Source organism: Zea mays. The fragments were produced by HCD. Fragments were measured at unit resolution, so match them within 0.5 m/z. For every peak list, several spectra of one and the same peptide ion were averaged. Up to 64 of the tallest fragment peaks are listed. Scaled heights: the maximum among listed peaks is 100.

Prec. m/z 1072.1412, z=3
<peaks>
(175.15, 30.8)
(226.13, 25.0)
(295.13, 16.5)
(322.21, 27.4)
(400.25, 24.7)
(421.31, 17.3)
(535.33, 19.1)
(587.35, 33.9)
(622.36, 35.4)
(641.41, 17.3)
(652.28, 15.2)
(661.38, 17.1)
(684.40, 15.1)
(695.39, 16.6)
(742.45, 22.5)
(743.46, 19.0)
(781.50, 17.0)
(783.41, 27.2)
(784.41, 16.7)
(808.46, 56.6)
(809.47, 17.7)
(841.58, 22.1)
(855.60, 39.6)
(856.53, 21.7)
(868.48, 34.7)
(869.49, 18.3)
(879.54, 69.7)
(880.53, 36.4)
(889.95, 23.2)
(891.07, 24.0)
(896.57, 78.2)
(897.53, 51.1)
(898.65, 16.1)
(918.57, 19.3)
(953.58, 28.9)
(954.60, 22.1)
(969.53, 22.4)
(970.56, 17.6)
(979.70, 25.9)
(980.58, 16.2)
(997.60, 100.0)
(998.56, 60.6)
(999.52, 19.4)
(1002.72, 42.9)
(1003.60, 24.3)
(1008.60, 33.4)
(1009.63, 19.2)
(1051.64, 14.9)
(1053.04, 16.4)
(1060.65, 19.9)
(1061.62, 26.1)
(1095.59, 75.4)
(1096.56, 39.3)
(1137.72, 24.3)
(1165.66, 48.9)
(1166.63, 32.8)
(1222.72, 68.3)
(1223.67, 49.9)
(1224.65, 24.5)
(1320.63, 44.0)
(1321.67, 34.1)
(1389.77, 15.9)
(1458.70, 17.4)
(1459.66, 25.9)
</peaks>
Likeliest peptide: TDVDRPVITPAGPS[Phospho]GPSS[Phospho]PQSEAGESNVFR
Certainty: 50%
Alternative assignments: TDVDRPVITPAGPSGPS[Phospho]S[Phospho]PQSEAGESNVFR (45%); TDVDRPVITPAGPS[Phospho]GPS[Phospho]SPQSEAGESNVFR (5%)
Peak annotations (first sequence): y1 at 175.15, y2 at 322.21, y3 at 421.31, y4 at 535.33, b5 at 587.35, y5 at 622.36, b6 at 684.40, b7 at 783.41, b7+i at 784.41, y7 at 808.46, y7+i at 809.47, b17-H2O(2+) at 855.60, y8 at 879.54, y8+i at 880.53, b8 at 896.57, b8+i at 897.53, b9 at 997.60, b9+i at 998.56, y9 at 1008.60, y9+i at 1009.63, b20-H2O(2+) at 1051.64, b20(2+) or y21-H3PO4(2+) at 1060.65, y10 at 1095.59, y10+i at 1096.56, a11 at 1137.72, b11 at 1165.66, b11+i at 1166.63, b12 at 1222.72, y11 at 1223.67, y11+i at 1224.65, y12 at 1320.63, y12+i at 1321.67, y13-H3PO4 at 1389.77